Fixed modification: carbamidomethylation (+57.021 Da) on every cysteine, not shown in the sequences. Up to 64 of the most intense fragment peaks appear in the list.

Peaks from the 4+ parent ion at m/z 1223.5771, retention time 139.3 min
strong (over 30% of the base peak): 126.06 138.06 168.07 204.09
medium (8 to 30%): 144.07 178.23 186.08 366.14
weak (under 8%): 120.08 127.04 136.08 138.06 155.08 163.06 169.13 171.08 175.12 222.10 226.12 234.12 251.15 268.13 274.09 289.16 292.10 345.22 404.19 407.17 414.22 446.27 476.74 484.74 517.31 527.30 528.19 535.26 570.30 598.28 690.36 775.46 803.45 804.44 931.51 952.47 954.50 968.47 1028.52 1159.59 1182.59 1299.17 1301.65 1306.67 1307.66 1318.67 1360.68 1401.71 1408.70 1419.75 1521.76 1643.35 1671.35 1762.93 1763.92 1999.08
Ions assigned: no ion series assigned
Best candidate: no peptide assigned
Precursor neutral mass: 4890.279 Da

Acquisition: This one is from Homo sapiens. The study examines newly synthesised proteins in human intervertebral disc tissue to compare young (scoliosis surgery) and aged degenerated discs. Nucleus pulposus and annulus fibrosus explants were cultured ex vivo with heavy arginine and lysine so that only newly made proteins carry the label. Conditions of this sample: material: annulus fibrosus; clinical group: adolescent idiopathic scoliosis (young, non-degenerated); treatment: ex vivo explant culture with heavy arginine and lysine in hypoxia (1% oxygen); time: 7 days; medium: arginine- and lysine-free alpha-MEM with 10% dialysed FBS, Arg6 and Lys4. Enzymatic digestion was performed using trypsin. Fragmentation was carried out by HCD, with Orbitrap Fusion Lumos as the instrument.